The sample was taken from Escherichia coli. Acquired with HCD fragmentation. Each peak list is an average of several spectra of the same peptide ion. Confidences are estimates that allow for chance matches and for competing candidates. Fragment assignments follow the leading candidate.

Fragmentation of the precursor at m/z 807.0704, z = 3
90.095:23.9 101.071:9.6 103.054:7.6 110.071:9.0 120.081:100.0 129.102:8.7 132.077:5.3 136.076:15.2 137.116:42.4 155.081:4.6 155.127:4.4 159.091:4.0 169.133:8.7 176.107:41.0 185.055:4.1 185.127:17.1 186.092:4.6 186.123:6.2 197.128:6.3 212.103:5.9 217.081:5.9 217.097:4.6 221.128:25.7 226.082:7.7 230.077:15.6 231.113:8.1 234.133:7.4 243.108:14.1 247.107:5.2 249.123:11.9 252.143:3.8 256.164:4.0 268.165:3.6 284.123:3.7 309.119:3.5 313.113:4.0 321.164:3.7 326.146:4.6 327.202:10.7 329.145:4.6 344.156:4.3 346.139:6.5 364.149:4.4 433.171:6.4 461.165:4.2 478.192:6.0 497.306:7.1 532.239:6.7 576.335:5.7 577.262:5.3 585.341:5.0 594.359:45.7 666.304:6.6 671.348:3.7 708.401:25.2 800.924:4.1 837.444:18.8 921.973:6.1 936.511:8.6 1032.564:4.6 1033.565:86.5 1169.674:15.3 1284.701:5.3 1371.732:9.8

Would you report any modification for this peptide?
Yes, this peptide has a heavy SILAC label on K12 and a heavy SILAC label on R22.

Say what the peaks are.
y1 +R[Label:13C(6)15N(4)] = 185.13 | y2 +A = 256.16 | y3 +A = 327.20 | y5 +GI = 497.31 | y6 +P = 594.36 | y7 +N = 708.40 | y8 +E = 837.44 | y9 +V = 936.51 | y10 +P = 1033.57 | y11 +K[Label:13C(6)15N(2)] = 1169.67 | y11^2 = 585.34 | y12 +D = 1284.70 | y13 +S = 1371.73 | y15^2 +TQ = 800.92 | y17^2 +NQ = 921.97 | b2 +FT = 249.12 | b3 +D = 364.15 | b4 +N = 478.19 | b5 +V = 577.26 | y11-H2O^2 = 576.34 | b2-H2O = 231.11 | b3-H2O = 346.14 | b4-NH3 = 461.17 | a2 = 221.13 | int. PG = 155.08 | int. PV-CO = 169.13 | int. PV = 197.13 | int. NP = 212.10 | int. TD = 217.08 | int. DN = 230.08 | int. NQ = 243.11 | int. DK[Label:13C(6)15N(2)] = 252.14 | int. PGI = 268.17 | int. NQT-H2O = 326.15 | int. DNV = 329.15 | int. NQT = 344.16 | immonium Q = 101.07 | immonium F = 120.08

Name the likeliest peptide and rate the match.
{"FTDNVNQTQSDK[Label:13C(6)15N(2)]PVENPGIAAR[Label:13C(6)15N(4)]": "99%"}

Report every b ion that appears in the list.
b2, b3, b4 and b5.

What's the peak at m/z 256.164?
m/z 256.164 represents y2, namely the last 2 residues (AR), charge 1+.

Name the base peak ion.
The peak at m/z 120.081 is assigned to immonium F, which represents the immonium ion of phenylalanine.

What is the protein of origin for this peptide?
Uncharacterized oxidoreductase YbbO (ybbO, P0AFP4), residues 196 to 217.